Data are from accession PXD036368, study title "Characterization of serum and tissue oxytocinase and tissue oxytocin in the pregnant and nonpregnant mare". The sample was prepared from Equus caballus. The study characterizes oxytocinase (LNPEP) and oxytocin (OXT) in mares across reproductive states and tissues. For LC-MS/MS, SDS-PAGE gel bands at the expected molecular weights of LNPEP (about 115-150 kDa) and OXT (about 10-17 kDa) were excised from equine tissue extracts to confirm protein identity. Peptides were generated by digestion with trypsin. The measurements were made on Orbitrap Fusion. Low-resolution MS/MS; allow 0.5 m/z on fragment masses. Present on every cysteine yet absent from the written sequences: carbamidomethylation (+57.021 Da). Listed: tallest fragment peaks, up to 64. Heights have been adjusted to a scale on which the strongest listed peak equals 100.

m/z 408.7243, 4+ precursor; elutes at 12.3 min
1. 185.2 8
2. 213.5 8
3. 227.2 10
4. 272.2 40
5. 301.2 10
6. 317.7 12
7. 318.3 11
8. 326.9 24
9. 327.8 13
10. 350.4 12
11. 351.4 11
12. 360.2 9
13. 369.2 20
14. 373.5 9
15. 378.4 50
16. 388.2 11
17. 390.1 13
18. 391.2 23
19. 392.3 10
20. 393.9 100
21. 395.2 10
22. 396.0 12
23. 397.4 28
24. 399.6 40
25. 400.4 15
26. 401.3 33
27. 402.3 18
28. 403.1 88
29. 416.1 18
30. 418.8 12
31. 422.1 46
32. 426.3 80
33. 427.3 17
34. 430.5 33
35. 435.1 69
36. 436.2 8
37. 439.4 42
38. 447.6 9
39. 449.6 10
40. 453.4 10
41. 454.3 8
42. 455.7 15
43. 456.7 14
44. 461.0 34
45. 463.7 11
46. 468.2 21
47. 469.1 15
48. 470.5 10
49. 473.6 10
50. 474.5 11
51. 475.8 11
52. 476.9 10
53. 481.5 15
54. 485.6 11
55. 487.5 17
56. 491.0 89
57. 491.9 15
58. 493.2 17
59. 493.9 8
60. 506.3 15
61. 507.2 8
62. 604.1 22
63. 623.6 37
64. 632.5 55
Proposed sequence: GPLPRPHPQPEGPPR, 0.99
Modifications: none | Molecular formula: C73H114N24O19 | Calculated monoisotopic mass: 1630.8692 Da | Precursor mass error: -0.7 ppm | Matched intensity: 38% | Bonds covered: 5 of 14 | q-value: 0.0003 | From protein: Laminin subunit alpha-5 (LAMA5, F7BXV9) | Location: 3226-3240 | Order not shown by the fragments: G1-H7, P8-Q9, P10-E11, P14-R15
Identified fragments: [(213.5, "y4(2+)"), (272.2, "y2"), (369.2, "y3"), (378.4, "b7(2+)"), (403.1, "b11(3+)"), (422.1, "b12(3+)"), (426.3, "y4"), (427.3, "y4 isotope"), (439.4, "y8(2+)"), (491.0, "b9(2+)"), (604.1, "b11(2+)"), (632.5, "b12(2+)")]